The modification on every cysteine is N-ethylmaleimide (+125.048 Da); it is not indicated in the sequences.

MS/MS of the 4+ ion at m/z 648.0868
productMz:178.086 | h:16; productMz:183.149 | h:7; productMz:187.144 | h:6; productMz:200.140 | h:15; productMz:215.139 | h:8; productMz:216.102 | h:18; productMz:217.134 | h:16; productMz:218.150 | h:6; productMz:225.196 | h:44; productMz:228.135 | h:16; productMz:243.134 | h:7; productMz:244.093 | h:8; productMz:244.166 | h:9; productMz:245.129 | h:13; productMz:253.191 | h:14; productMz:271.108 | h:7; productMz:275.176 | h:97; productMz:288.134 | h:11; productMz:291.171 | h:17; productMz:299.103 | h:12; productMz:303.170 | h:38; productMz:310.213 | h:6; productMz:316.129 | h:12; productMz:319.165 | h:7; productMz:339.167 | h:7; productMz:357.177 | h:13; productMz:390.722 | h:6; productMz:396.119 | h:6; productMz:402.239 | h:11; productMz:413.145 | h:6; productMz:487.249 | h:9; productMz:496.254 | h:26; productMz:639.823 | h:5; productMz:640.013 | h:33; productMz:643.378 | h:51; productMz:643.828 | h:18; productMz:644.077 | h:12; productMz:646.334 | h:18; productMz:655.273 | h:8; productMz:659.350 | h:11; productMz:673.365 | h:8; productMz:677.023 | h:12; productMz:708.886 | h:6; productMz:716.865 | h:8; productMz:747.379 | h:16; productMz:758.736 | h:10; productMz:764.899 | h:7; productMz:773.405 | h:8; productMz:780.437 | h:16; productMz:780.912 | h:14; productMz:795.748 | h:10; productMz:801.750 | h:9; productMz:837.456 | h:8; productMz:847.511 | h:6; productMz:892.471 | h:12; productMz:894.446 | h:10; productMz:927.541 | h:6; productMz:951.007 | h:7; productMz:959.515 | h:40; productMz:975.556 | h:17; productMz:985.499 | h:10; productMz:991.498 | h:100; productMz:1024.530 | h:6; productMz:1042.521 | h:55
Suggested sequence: WENLEPFLKDFYNIHPNTLAK (high, 99%)
Modified residues: none; Theoretical neutral mass: 2588.3064 Da; Precursor mass error: +4.5 ppm; Intensity explained: 31%; Backbone bonds with an ion: 10 of 20; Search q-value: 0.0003; Protein's organism: Drosophila melanogaster; Order taken from the database: N3-E5, P6-F7, F11-I14, P16-L19, A20-K21
Explained peaks: y2-H2O = 200.14 | y2 = 218.15 | a2 = 288.13 | b2 = 316.13 | int(ENL-H2O) = 339.17 | int(ENL) = 357.18 | y7^2 = 390.72 | b3-NH3 = 413.15 | y16^3 = 640.01 | y6 = 643.38 | precursor-NH3^4 = 643.83 | precursor-NH3^4+i = 644.08 | b5-NH3 = 655.27 | y11^2 = 659.35 | y12^2 = 716.87 | y19^3 = 758.74 | y7 = 780.44 | y13^2 = 780.91 | y20^3 = 801.75 | y14^2 = 837.46 | y16-NH3^2 = 951.01 | y16^2 = 959.52

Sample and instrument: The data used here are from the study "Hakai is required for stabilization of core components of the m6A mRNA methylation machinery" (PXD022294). The analysed material came from Drosophila melanogaster. Enzyme used for proteolysis: trypsin. Setup: Q Exactive Plus, HCD.